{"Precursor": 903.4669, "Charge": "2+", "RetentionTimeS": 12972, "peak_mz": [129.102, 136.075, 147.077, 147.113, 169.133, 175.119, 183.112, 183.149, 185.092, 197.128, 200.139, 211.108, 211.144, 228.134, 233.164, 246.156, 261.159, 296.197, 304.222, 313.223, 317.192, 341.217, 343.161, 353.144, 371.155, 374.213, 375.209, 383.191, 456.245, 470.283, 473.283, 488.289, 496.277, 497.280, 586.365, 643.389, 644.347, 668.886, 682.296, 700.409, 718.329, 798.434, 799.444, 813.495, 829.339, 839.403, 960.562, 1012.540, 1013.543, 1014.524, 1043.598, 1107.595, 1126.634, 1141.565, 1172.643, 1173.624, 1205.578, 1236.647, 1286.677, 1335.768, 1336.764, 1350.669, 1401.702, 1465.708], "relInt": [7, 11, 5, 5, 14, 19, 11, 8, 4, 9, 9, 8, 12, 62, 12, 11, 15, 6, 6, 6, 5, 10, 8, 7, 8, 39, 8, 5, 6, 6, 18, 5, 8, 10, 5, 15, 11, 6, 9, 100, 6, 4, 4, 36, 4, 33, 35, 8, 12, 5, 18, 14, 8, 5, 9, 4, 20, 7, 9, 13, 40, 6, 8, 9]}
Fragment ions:
175.12: y1
200.14: a2
211.11: b2-NH3
228.13: b2
233.16: internal-FI-CO
246.16: y2
261.16: internal-FI
313.22: a3
317.19: y3
341.22: b3
343.16: internal-NLD
374.21: y4
456.25: b4
473.28: y5
586.37: y6
643.39: y7
700.41: y8
813.50: y9
829.34: b7-NH3
960.56: y10
1043.60: y11-CH4SO
1107.60: y11
1172.64: y12-CH4SO
1236.65: y12
1286.68: y13-CH4SO
1350.67: y13
1401.70: y14-CH4SO
1465.71: y14
Candidate sequences: {"LNLDNEM[Oxidation]FIGGLVGAAR": "very high, 99%"}
Calculated mass: 1804.9142 Da; Precursor error: +2.8 ppm; Explained intensity: 59%; Backbone bonds with an ion: 15 of 16; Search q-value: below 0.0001

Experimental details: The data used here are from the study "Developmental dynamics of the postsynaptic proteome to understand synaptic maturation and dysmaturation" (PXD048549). The study's record names Callithrix jacchus and Mus musculus. Recorded for this sample: health: normal; time: adult; extract: postsynaptic density fraction. Protease for the digest: trypsin. MS/MS on Q Exactive HF-X, fragmentation by HCD.